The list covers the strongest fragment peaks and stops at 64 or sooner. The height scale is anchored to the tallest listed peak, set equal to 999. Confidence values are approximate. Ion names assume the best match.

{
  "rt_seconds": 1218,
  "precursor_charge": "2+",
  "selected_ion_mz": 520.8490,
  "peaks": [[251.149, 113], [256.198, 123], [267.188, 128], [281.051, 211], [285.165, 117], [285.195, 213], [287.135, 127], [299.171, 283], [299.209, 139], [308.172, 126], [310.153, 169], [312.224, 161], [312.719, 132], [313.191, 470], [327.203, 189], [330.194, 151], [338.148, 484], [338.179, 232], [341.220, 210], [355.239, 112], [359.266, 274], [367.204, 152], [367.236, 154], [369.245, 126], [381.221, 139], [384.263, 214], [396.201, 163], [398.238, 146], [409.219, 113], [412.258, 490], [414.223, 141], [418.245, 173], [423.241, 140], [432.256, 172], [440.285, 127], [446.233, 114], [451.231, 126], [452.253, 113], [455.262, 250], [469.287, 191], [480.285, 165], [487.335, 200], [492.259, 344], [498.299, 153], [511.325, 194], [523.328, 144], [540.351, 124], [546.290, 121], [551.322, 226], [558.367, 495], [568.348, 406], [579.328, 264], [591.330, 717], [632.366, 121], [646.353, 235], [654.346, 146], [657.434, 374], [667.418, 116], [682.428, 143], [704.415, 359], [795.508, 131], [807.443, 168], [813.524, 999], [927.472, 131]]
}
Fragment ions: b3-H2O at 267.188 | b3 at 285.195 | int(VAQ) at 299.171 | int(AQL) at 313.191 | int(GVVA) at 327.203 | int(QLV) at 341.220 | y3 at 359.266 | b4-NH3 at 367.236 | b4 at 384.263 | int(VAQL) at 412.258 | y4 at 487.335 | y5 at 558.367 | y6 at 657.434 | b7 at 682.428 | b8 at 795.508 | y8 at 813.524
Best candidate: VKGVVAQLVK - 99%
Chemical formula: C48H89N13O12; Theoretical neutral mass: 1039.6754 Da; Neutral mass: 1039.683 Da

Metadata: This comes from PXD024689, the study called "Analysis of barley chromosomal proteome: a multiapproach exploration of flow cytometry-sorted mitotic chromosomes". Derived from Hordeum vulgare. Experimental condition: strain: Morex. The sample was digested using trypsin. The peptides were measured on maXis.